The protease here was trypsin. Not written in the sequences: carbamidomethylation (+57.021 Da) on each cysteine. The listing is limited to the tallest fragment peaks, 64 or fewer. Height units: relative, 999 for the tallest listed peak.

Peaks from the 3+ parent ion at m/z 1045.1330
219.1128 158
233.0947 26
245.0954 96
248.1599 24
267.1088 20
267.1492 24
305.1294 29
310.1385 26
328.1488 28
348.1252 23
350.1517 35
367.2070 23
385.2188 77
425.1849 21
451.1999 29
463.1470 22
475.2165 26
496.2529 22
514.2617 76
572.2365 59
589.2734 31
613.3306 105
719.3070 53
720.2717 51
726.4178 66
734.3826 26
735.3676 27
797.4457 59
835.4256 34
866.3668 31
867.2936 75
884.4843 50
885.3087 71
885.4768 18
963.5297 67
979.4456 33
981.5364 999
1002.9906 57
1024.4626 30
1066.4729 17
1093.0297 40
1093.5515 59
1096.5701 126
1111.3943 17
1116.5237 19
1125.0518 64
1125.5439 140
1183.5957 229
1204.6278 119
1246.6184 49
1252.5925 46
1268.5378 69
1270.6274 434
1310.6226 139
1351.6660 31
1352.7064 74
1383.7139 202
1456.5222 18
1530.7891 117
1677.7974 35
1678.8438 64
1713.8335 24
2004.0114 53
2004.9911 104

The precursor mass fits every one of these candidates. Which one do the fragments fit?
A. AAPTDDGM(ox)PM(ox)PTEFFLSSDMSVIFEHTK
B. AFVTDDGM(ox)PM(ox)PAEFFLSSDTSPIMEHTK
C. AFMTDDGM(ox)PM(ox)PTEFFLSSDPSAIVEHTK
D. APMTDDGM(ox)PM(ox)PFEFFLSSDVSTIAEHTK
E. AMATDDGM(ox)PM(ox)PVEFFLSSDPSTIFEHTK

C fits best.

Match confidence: 99%
Marked peaks: {"248.1599": "y2", "385.2188": "y3", "514.2617": "y4", "613.3306": "y5", "726.4178": "y6", "797.4457": "y7", "884.4843": "y8", "981.5364": "y9", "1096.5701": "y10", "1183.5957": "y11", "1270.6274": "y12", "1383.7139": "y13", "1530.7891": "y14", "2004.9911": "y18", "1002.9906": "y18^2+", "1125.0518": "y20^2+", "219.1128": "b2", "350.1517": "b3", "451.1999": "b4", "885.3087": "b8", "1456.5222": "b13", "367.2070": "y3-H2O", "496.2529": "y4-H2O", "963.5297": "y9-H2O", "1116.5237": "y20-NH3^2+", "720.2717": "b7-H2O", "867.2936": "b8-H2O", "1111.3943": "b10-H2O", "233.0947": "internal MT", "245.0954": "internal M(ox)P", "267.1088": "internal EH", "310.1385": "internal PTE-H2O", "328.1488": "internal PTE", "348.1252": "internal MTD", "463.1470": "internal MTDD", "475.2165": "internal PTEF", "572.2365": "internal PM(ox)PTE", "719.3070": "internal PM(ox)PTEF", "735.3676": "internal PTEFFL", "1125.5439": "y20^2+ iso1"}